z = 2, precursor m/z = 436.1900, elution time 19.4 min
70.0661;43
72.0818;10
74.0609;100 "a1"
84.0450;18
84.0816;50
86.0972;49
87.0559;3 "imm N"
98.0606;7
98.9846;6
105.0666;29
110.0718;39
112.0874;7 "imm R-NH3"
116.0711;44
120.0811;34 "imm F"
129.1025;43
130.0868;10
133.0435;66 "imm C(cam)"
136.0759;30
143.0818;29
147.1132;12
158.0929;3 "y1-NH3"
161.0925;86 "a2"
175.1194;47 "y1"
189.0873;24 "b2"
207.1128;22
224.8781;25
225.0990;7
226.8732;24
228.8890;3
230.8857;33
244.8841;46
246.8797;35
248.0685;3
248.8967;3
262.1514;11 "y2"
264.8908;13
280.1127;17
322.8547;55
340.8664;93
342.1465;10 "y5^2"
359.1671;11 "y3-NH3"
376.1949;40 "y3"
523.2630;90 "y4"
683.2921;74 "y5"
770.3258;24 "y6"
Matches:
* TSC(cam)FNSR: high
Mass error: +0.1 ppm | Matched intensity: 44% | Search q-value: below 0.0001 | Precursor neutral mass: 870.365 Da | Order not fixed by the main ion series: none

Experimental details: Sample origin: Arabidopsis thaliana. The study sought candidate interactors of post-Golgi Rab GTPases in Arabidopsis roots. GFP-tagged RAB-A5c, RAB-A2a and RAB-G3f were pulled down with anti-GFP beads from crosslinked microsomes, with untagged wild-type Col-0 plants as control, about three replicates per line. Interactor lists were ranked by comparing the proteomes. Digestion protease: trypsin. Acquisition instrument: Q Exactive.